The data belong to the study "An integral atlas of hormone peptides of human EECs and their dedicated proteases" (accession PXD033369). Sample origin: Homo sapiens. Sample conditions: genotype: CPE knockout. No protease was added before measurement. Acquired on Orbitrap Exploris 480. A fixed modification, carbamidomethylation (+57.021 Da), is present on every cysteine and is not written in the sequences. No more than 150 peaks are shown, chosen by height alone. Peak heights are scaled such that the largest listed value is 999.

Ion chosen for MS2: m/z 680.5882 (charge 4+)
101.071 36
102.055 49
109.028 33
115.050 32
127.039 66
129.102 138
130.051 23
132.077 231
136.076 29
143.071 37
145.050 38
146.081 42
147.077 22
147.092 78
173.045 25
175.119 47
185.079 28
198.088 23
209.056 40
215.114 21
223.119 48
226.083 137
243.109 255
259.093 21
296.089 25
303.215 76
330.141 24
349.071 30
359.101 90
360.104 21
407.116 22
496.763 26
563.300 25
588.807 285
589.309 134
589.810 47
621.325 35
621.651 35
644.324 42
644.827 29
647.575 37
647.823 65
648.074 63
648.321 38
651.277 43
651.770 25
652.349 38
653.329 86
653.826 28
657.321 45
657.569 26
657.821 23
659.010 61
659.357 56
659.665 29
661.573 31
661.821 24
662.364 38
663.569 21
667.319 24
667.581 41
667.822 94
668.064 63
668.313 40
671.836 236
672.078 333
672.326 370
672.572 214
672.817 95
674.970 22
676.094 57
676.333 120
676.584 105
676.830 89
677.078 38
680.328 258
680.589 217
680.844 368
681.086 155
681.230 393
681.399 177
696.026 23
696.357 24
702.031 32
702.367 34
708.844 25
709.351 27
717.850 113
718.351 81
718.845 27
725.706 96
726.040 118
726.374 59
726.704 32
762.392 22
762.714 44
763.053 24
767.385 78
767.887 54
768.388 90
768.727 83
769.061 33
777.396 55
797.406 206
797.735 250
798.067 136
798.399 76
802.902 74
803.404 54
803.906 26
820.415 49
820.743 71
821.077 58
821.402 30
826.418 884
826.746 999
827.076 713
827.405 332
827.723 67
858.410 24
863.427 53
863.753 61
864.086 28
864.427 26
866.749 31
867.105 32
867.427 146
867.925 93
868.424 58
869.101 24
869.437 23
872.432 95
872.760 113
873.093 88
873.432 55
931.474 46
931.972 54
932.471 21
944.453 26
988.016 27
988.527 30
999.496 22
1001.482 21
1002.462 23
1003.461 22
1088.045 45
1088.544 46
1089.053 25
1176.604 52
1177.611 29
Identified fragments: 175.119 [y1+ +R] | 303.215 [y2+ +K] | 563.300 [y4+ +ME] | 662.364 [y5+ +V] | 777.396 [y6+ +D] | 496.763 [y8++ +SK] | 1176.604 [y10+ +PS] | 588.807 [y10++] | 653.329 [y11++ +E] | 717.850 [y12++ +E] | 767.385 [y13++ +V] | 802.902 [y14++ +A] | 867.427 [y15++ +E] | 931.474 [y16++ +K] | 621.325 [y16+++] | 988.016 [y17++ +L] | 659.010 [y17+++] | 702.031 [y18+++ +E] | 1088.045 [y19++ +A] | 725.706 [y19+++] | 768.388 [y20+++ +Q] | 797.406 [y21+++ +S] | 826.418 [y22+++ +S] | 869.101 [y23+++ +Q] | 243.109 [b2+ +NQ] | 330.141 [b3+ +S] | 644.324 [y11-H2O++] | 708.844 [y12-H2O++] | 226.083 [b2-NH3+] | 215.114 [a2+] | 676.094 [parent-H2O++++] | 676.333 [parent-NH3++++] | 680.589 [parent++++] | 259.093 [internal EE] | 101.071 [imm Q] | 102.055 [imm E] | 589.309 [y10++ 13C] | 589.810 [y10++ 13C2] | 644.827 [y11-H2O++ 13C] | 653.826 [y11++ 13C] | 676.584 [parent-NH3++++ 13C] | 676.830 [parent-NH3++++ 13C2] | 677.078 [parent-NH3++++ 13C3] | 680.844 [parent++++ 13C] | 702.367 [y18+++ 13C] | 709.351 [y12-H2O++ 13C] | 718.351 [y12++ 13C] | 726.040 [y19+++ 13C] | 726.374 [y19+++ 13C2] | 726.704 [y19+++ 13C3] | 767.887 [y13++ 13C] | 768.727 [y20+++ 13C] | 769.061 [y20+++ 13C2] | 797.735 [y21+++ 13C] | 798.067 [y21+++ 13C2] | 798.399 [y21+++ 13C3] | 803.404 [y14++ 13C] | 803.906 [y14++ 13C2] | 826.746 [y22+++ 13C] | 827.076 [y22+++ 13C2] | 827.405 [y22+++ 13C3] | 867.925 [y15++ 13C] | 868.424 [y15++ 13C2] | 869.437 [y23+++ 13C] | 931.972 [y16++ 13C] | 932.471 [y16++ 13C2] | 1088.544 [y19++ 13C] | 1089.053 [y19++ 13C2] | 1177.611 [y10+ 13C]
ID: NQSSQAELKEAVEEPSSKDVMEKR
Chance of being right: 99%
Monoisotopic mass: 2718.3130 Da; Backbone bonds with an ion: 20 of 23; From protein: Chromogranin-A (CHGA, P10645); Protein positions: 110-133; Stretches of unproven order: P15-S16, S17-K18, M21-E22